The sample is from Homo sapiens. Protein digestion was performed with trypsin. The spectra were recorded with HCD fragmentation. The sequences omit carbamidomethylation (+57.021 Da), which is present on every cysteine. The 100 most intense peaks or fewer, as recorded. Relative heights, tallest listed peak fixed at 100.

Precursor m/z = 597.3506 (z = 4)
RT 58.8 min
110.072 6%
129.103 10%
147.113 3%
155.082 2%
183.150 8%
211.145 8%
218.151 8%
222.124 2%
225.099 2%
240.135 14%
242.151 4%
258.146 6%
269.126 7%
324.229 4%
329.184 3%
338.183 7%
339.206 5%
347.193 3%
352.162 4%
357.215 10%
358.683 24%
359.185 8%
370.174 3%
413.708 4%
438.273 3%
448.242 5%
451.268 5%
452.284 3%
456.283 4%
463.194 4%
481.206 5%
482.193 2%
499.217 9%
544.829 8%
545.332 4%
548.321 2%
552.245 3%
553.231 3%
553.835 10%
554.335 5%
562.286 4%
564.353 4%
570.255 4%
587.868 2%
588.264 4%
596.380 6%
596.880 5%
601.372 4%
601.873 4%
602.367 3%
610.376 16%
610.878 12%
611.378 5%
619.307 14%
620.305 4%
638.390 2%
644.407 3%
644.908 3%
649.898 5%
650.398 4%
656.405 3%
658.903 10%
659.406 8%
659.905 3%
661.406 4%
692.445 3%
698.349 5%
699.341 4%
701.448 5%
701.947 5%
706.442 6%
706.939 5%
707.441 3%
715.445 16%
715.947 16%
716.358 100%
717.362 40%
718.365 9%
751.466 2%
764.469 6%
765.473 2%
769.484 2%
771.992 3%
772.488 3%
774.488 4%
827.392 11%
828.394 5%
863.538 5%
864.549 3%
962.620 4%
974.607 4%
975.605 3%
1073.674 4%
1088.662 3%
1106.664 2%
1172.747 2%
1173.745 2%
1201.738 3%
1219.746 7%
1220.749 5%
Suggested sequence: EKVVSLLLSHLPLLQPGNTEAK (high, 99%)
Formula: C108H184N28O32 | Calculated monoisotopic mass: 2385.3631 Da | Intensity explained: 82% | Protein's organism: Homo sapiens | Neutral mass: 2385.373 Da | Stretches of unproven order: E1-K2, S5-L6, L8-H10
Marked peaks: y1 147.11, y2 218.15, y3 347.19, y4 448.24, y5 562.29, y6 619.31, y7 716.36, y7²⁺ 358.68, b2 258.15, b3 357.22, b4 456.28, b6 656.41, b7 769.48, b10 1106.66, b10²⁺ 553.84, b11 1219.75, b11²⁺ 610.38, b12²⁺ 658.90, b13²⁺ 715.45, b14²⁺ 771.99, y1-H2O 129.10, y3-H2O 329.18, y7-H2O 698.35, y8-NH3 827.39, y8-H2O²⁺ 413.71, b2-H2O 240.14, b3-H2O 339.21, b4-H2O 438.27, b6-H2O 638.39, b10-H2O²⁺ 544.83, b11-H2O 1201.74, b11-H2O²⁺ 601.37, b12-H2O²⁺ 649.90, b13-H2O²⁺ 706.44, internal PG 155.08, internal LP-CO 183.15, internal LP 211.15, internal SH 225.10, internal LQ 242.15, internal PGN 269.13, internal LPL 324.23, internal LSH 338.18, internal PGNT 370.17, internal LLSH 451.27, internal PGNTE 499.22, internal PGNTEA 570.26, immonium H 110.07, y7²⁺ M+1 359.19, b10-H2O²⁺ M+1 545.33, b10²⁺ M+1 554.34, b11-H2O²⁺ M+1 601.87, b11²⁺ M+1 610.88, b11²⁺ M+2 611.38, y6 M+1 620.31, b12-H2O²⁺ M+1 650.40, b12²⁺ M+1 659.41, b12²⁺ M+2 659.91, b13-H2O²⁺ M+1 706.94, b13-H2O²⁺ M+2 707.44, b13²⁺ M+1 715.95, y7 M+1 717.36, y7 M+2 718.37, b14²⁺ M+1 772.49, y8-NH3 M+1 828.39, b11 M+1 1220.75